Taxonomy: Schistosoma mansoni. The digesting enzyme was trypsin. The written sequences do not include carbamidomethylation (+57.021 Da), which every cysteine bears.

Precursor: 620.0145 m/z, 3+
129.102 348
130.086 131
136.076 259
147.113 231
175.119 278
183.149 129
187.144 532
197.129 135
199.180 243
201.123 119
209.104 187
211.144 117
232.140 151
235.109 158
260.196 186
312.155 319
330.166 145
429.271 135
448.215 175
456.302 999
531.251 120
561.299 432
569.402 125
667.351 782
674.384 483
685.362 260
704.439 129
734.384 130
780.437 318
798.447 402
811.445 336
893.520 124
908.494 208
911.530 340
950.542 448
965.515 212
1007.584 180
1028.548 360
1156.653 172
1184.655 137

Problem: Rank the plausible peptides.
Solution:
1. GRPQLDIIGPHLISEGR: 99%

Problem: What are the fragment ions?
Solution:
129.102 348 unknown
130.086 131 unknown
136.076 259 unknown
147.113 231 unknown
175.119 278 y1
183.149 129 unknown
187.144 532 unknown
197.129 135 unknown
199.180 243 unknown
201.123 119 unknown
209.104 187 unknown
211.144 117 unknown
232.140 151 y2
235.109 158 unknown
260.196 186 unknown
312.155 319 internal-ISE-H2O
330.166 145 internal-ISE
429.271 135 unknown
448.215 175 y4
456.302 999 unknown
531.251 120 unknown
561.299 432 y5
569.402 125 unknown
667.351 782 b6
674.384 483 y6
685.362 260 unknown
704.439 129 unknown
734.384 130 unknown
780.437 318 b7
798.447 402 unknown
811.445 336 y7
893.520 124 b8
908.494 208 y8
911.530 340 unknown
950.542 448 b9
965.515 212 y9
1007.584 180 unknown
1028.548 360 unknown
1156.653 172 a11
1184.655 137 b11